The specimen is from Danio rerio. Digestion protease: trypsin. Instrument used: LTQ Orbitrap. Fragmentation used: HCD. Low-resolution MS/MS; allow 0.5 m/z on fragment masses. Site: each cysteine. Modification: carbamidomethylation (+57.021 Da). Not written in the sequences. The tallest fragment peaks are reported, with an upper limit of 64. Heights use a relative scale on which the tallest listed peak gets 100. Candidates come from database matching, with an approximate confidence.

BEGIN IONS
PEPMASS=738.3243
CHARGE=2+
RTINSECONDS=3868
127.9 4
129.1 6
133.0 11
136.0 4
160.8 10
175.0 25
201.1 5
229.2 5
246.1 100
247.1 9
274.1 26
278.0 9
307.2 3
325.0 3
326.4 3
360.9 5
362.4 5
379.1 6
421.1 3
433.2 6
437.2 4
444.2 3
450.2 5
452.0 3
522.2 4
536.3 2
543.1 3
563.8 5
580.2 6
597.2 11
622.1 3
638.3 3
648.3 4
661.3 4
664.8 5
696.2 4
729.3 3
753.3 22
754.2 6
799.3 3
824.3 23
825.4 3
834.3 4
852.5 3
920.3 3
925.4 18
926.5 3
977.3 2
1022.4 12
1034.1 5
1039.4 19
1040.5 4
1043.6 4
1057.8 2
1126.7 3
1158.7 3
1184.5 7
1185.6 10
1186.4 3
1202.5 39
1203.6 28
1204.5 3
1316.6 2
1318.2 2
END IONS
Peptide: CIYNTAGVFCDR - firm, 99%
Chemical formula: C62H94N18O20S2
Calculated mass: 1474.6333 Da
Mass error: +0.5 ppm
Cleavages seen: 9 of 11
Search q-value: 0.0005
Protein match: Laminin subunit gamma-1 (lamc1, Q1LVF0)
Position in protein: 836-847
Order not shown by the fragments: C1-I2, C10-D11
Ions assigned:
a_2+: 246.1
y_10+: 1202.5
y_10+ iso1: 1203.6
b_2+: 274.1
y_1+: 175.0
y_7+: 824.3
y_6+: 753.3
y_9+: 1039.4
y_8+: 925.4
y_9-NH3+: 1022.4
y_4+: 597.2
a_1+: 133.0
y_10-H2O+: 1184.5
y_6+ iso1: 754.2
y_3-NH3+: 433.2
y_4-NH3+: 580.2
y_3+: 450.2
immonium Y: 136.0
b_3+: 437.2
y_5+: 696.2
y_9+ iso1: 1040.5
prec-H2O++: 729.3
y_7+ iso1: 825.4
y_8+ iso1: 926.5